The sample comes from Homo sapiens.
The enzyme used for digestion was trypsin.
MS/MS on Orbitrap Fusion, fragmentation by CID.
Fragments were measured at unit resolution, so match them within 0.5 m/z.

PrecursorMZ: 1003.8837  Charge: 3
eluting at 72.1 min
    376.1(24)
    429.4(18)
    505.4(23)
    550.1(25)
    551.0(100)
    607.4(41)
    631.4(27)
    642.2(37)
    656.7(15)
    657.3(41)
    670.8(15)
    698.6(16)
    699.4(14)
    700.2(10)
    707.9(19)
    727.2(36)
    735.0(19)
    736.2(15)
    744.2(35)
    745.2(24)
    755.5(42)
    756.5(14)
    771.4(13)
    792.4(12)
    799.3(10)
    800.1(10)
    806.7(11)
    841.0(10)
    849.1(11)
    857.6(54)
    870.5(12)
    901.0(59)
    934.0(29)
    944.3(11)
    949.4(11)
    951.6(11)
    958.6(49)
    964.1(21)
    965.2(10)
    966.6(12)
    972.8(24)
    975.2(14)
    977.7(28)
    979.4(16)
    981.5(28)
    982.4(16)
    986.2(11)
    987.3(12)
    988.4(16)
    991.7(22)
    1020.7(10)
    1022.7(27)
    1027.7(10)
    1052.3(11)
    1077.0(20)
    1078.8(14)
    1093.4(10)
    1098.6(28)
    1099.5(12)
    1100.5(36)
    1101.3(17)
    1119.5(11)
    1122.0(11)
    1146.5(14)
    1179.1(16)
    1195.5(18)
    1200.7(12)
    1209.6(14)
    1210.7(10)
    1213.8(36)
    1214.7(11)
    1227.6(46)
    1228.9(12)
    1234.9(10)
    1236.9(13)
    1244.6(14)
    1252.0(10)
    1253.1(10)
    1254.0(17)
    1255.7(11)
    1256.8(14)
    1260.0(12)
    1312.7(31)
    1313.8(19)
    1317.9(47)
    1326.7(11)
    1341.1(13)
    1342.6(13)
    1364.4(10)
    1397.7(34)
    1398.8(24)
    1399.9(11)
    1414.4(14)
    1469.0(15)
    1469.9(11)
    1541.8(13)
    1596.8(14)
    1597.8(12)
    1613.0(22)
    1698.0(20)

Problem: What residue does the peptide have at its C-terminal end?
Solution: Lysine, written K.

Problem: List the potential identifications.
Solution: (tmt)-QAAMILNELVTGAAGLEVEDLHEK(tmt), 99%

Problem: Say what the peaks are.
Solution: 376.1 [y1] | 505.4 [y2] | 642.2 [y3] | 755.5 [y4] | 870.5 [y5] | 1098.6 [y7] | 1227.6 [y8] | 1397.7 [y10] | 735.0 [y11++] | 1596.8 [y13] | 799.3 [y13++] | 1698.0 [y14] | 1077.0 [y18++] | 1255.7 [y21++] | 1326.7 [y23++] | 631.4 [b4] | 744.2 [b5] | 857.6 [b6] | 1100.5 [b8] | 551.0 [b8++] | 1213.8 [b9] | 607.4 [b9++] | 1312.7 [b10] | 1541.8 [b13] | 771.4 [b13++] | 1613.0 [b14] | 1317.9 [b23++] | 981.5 [y6-H2O] | 1209.6 [y8-H2O] | 727.2 [b12-H2O++] | 429.4 [b2 or b6++] | 756.5 [y4 iso1] | 982.4 [y6-H2O iso1] | 1099.5 [y7 iso1] | 1210.7 [y8-H2O iso1] | 1214.7 [b9 iso1] | 1313.8 [b10 iso1] | 1398.8 [y10 iso1] | 1597.8 [y13 iso1]

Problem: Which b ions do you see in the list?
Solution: b4, b5, b6, b8, b9, b10, b13, b14 and b23.

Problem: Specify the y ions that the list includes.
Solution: y1, y2, y3, y4, y5, y7, y8, y10, y11, y13, y14, y18, y21 and y23.